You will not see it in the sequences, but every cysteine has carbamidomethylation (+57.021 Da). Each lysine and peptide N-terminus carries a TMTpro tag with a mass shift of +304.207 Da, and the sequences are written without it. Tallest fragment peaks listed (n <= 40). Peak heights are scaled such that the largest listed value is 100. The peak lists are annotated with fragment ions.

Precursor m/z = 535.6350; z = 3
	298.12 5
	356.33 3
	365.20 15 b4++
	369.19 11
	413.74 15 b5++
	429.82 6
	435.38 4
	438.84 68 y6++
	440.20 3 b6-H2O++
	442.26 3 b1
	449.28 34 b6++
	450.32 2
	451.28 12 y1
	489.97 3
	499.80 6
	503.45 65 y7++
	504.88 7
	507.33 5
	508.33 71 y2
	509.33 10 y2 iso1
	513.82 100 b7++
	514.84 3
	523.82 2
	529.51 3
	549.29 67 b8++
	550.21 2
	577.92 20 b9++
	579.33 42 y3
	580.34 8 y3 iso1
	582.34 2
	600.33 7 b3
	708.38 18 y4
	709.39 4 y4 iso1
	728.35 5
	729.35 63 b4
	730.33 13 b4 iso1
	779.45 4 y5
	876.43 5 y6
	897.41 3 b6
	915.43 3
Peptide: HSAEPAEAGK
Chance of being right: 0.99
Modifications: only the fixed ones
Elemental formula: C57[13C]14H115N15[15N]4O22
Calculated monoisotopic mass: 1603.8815 Da
Precursor error: +1.0 ppm
Intensity explained: 90%
Backbone bonds with an ion: 8 of 9
From protein: Methyl-CpG-binding protein 2 (MECP2, P51608)
Position in protein: 52-61
Species: Homo sapiens
Precursor neutral mass: 1603.883 Da
Specificity: one end was not made by the enzyme

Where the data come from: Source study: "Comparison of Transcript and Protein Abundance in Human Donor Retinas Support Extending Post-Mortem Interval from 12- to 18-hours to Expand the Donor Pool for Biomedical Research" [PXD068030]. Sampled organism(s): Homo sapiens. Retina punches were lysed in SDS/TEAB by bead beating and sonication, then S-Trap trypsin digested and TMTpro 16-plex labelled. The mixture was split into 20 online high-pH fractions, then run on low-pH 140-min RP LC on an Orbitrap Eclipse with SPS-MS3. Conditions of this sample: material: retina (macular punch inferior to fovea); mixed in multiplex: post-mortem interval 12 h and 18 h, 7 donors; fraction: high pH fraction 20% acetonitrile. Cleaved with trypsin. Tandem mass spectra were obtained on Orbitrap Eclipse by means of CID fragmentation. Low-resolution MS/MS; allow 0.5 m/z on fragment masses.